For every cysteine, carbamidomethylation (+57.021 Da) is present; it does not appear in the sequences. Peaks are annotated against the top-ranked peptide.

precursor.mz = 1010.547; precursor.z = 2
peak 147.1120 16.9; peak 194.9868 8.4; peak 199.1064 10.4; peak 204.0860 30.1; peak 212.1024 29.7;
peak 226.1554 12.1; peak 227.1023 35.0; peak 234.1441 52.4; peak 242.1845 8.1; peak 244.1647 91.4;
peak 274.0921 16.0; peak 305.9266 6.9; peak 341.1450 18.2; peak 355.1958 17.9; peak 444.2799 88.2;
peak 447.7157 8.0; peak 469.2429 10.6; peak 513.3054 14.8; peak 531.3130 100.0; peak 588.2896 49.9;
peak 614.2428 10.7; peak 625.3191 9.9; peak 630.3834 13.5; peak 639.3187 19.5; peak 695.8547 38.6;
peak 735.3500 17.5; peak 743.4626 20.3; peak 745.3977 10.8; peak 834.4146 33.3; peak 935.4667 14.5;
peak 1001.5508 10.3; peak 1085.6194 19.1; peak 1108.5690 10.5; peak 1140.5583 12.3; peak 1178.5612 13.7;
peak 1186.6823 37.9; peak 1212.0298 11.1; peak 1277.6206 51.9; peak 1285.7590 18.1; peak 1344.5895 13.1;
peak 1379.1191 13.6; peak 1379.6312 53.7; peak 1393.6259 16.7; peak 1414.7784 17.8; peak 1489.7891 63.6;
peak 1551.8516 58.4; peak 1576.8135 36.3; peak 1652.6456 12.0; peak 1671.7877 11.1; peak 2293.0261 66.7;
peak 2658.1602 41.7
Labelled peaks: 147.1120 = y1 | 234.1441 = y2 | 444.2799 = y4 | 531.3130 = y5 | 630.3834 = y6 | 743.4626 = y7 | 1085.6194 = y10 | 1186.6823 = y11 | 1285.7590 = y12 | 1414.7784 = y13 | 1551.8516 = y14 | 212.1024 = b3 | 341.1450 = b4 | 469.2429 = b5 | 735.3500 = b7 | 834.4146 = b8 | 935.4667 = b9 | 1178.5612 = b11 | 1277.6206 = b12 | 639.3187 = b12++ | 695.8547 = b13++ | 1489.7891 = b14 | 745.3977 = b14++ | 1576.8135 = b15 | 513.3054 = y5-H2O | 588.2896 = b6-H2O | 1001.5508 = p-H2O++ | 199.1064 = int. PE-CO | 227.1023 = int. PE | 355.1958 = int. PEK
Possible sequences:
1) GGPEKHEVTGWVLVSPLSK (prob. 99%)
Elemental formula: C92H146N24O27; Calculated mass: 2019.0789 Da; Cleavages seen: 14 of 18; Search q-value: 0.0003; Source protein: Insulin-like growth factor-binding protein 7 (IGFBP7, Q16270); Organism: Homo sapiens; Precursor neutral mass: 2019.079 Da; Stretches of unproven order: G1-P3, G10-W11, P16-L17

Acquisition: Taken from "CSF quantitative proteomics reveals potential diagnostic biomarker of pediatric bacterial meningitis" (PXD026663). Derived from Homo sapiens. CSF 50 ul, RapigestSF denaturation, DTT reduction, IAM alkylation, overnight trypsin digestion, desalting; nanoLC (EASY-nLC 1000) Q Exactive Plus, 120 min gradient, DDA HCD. The sample: material: cerebrospinal fluid. Peptides were generated by digestion with trypsin. The software merged each recognised isotope cluster into one peak at charge 1.